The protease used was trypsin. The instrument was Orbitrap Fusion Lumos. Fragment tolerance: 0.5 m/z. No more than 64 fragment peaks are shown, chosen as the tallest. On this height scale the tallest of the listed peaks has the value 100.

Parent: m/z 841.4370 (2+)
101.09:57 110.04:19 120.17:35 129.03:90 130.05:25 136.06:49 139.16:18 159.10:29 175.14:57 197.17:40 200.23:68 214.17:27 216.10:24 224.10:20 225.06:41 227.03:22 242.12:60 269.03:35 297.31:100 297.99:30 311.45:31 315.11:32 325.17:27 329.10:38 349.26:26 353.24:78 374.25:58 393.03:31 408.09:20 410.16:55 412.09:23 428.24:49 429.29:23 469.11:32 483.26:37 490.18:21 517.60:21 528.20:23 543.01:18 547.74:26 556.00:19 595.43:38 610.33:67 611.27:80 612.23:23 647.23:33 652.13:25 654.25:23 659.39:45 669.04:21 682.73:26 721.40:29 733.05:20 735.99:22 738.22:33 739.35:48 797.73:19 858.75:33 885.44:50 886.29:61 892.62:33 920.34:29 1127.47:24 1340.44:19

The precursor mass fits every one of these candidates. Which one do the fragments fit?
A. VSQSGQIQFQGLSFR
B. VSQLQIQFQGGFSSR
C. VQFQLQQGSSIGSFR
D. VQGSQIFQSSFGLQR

Selected: B, VSQLQIQFQGGFSSR.

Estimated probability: 99%
Peak labels: [(175.14, "y1"), (349.26, "y3"), (610.33, "y6"), (738.22, "y7"), (885.44, "y8"), (315.11, "b3"), (428.24, "b4"), (721.40, "y7-NH3"), (297.99, "b3-NH3"), (410.16, "b4-H2O"), (159.10, "a2"), (528.20, "a5"), (120.17, "immonium F")]